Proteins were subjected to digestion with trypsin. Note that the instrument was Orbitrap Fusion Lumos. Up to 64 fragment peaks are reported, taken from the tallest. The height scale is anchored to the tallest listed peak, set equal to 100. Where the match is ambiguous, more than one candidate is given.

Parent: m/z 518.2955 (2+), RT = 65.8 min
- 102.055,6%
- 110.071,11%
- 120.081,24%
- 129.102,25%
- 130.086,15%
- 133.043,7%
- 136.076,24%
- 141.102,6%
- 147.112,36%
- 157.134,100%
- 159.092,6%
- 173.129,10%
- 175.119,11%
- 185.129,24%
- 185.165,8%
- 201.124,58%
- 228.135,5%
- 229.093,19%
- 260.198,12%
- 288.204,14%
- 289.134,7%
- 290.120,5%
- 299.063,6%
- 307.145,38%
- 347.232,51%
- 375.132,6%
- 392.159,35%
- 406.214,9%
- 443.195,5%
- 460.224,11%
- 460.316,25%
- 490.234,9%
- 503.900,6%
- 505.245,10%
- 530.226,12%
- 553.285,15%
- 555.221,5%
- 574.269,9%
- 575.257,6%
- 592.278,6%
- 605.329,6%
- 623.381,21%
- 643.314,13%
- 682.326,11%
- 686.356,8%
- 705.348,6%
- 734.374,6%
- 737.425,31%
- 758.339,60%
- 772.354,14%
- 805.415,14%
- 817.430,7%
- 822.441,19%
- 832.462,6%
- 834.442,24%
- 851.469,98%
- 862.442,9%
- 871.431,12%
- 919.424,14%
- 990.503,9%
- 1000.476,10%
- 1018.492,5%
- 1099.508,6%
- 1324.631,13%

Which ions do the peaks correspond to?
147.112 y_1 +K, 260.198 y_2 +L, 347.232 y_3 +S, 460.316 y_4 +I, 623.381 y_5 +Y, 737.425 y_6 +N, 851.469 y_7 +N, 185.129 b_2 +AL, 129.102 y_1-H2O, 130.086 y_1-NH3, 834.442 y_7-NH3, 157.134 a_2, 173.129 int(IS-CO), 201.124 int(IS), 228.135 int(LN), 229.093 int(NN), 392.159 int(NNY), 505.245 int(LNNY), 136.076 immonium Y

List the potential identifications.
{"ALNNYISLK": 0.99}
Another precursor seems to contribute: DIEREDIEFVC[+57.0215]K, 3+, precursor 518.25. Ions: 307.145 y_2, 406.214 y_3, 553.285 y_4, 682.326 y_5, 758.339 b_6, 1324.631 y_10